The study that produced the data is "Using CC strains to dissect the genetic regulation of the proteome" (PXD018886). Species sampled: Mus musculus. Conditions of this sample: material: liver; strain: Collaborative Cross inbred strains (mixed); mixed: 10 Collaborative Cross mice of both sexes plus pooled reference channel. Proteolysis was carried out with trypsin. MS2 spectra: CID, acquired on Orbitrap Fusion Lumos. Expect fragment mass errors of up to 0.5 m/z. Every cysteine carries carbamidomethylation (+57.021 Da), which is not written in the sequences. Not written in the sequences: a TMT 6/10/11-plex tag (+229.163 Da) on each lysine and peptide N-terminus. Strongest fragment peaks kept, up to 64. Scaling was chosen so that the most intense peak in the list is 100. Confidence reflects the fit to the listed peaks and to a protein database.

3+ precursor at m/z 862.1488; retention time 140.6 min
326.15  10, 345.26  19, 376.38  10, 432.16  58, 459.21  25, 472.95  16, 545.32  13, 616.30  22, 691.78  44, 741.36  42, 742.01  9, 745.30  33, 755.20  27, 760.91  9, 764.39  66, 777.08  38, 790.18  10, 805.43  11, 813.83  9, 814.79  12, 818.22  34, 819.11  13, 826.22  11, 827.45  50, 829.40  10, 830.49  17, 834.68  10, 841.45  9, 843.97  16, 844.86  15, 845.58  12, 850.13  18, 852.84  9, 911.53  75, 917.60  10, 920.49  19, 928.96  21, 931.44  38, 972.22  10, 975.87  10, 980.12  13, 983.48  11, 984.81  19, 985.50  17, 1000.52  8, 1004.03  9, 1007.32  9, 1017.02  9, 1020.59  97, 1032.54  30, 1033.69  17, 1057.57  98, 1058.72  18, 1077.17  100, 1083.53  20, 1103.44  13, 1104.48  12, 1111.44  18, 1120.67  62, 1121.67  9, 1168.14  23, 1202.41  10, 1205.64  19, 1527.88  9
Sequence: TQPPPPPIPEVVATWEAISLGR (confidence 0.99)
Mods: only the fixed ones | Monoisotopic mass: 2583.4264 Da | Share of listed intensity explained: 69% | Backbone bonds with an ion: 12 of 21 | Protein match: Acyl-coenzyme A synthetase ACSM5, mitochondrial (Acsm5, Q8BGA8) | Protein's organism: Mus musculus | Specificity: one end was not made by the enzyme | Residues the ladder does not order: T1-Q2, P3-I8, P9-V11, L20-G21
Interpreted peaks: 345.26 (y3), 432.16 (y4), 545.32 (y5), 616.30 (y6), 745.30 (y7), 931.44 (y8), 1032.54 (y9), 1103.44 (y10), 1527.88 (y14), 764.39 (y14^2), 459.21 (b2), 1057.57 (b8), 691.78 (b11^2), 741.36 (b12^2), 777.08 (b13^2), 827.45 (b14^2), 920.49 (b15^2), 985.50 (b16^2), 1020.59 (b17^2), 1077.17 (b18^2), 1120.67 (b19^2), 1205.64 (b21^2), 829.40 (b6-H2O), 830.49 (b6-NH3), 911.53 (b15-H2O^2), 1168.14 (b20-H2O^2), 1033.69 (y9+i), 1058.72 (b8+i)